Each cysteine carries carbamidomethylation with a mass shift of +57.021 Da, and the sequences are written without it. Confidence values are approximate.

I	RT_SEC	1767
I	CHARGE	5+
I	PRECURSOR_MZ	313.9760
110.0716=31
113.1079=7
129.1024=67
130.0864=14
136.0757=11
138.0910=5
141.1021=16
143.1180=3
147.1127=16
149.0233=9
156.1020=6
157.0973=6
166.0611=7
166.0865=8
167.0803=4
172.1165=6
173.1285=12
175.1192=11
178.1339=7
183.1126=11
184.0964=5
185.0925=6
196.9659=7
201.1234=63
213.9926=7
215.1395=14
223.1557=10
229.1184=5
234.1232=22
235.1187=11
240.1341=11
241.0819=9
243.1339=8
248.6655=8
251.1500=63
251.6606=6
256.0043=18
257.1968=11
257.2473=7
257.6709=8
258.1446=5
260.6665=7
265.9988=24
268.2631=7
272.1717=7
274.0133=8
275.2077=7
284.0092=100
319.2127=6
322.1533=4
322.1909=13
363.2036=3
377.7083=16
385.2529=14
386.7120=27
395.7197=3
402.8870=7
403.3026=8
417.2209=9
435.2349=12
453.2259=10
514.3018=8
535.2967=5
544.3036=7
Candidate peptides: {"DLLHPSLEEEKKK": "99%"}
Elemental formula: C69H116N18O23 | Mass error: -1.6 ppm | Backbone bonds with an ion: 6 of 12 | Source protein: Ribosomal protein eS27-like (RPS27L, Q71UM5) | Residues whose order the peaks leave open: D1-L2, L3-H4, P5-L7
Interpreted peaks:
* 110.0716 = imm H
* 129.1024 = y1-18
* 130.0864 = y1-17
* 147.1127 = y1
* 201.1234 = a2
* 229.1184 = b2
* 240.1341 = b4(2+)
* 257.1968 = y2-18
* 257.6709 = y4-18(2+)
* 275.2077 = y2
* 322.1533 = int(HPS)
* 322.1909 = y5-18(2+)
* 363.2036 = y9(3+)
* 386.7120 = y6-18(2+)
* 395.7197 = y6(2+)
* 403.3026 = y3
* 435.2349 = int(LHPS)
* 535.2967 = y9-18(2+)
* 544.3036 = y9(2+)

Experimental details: The biological source of the sample is Homo sapiens. The sample was digested using trypsin. These are HCD spectra.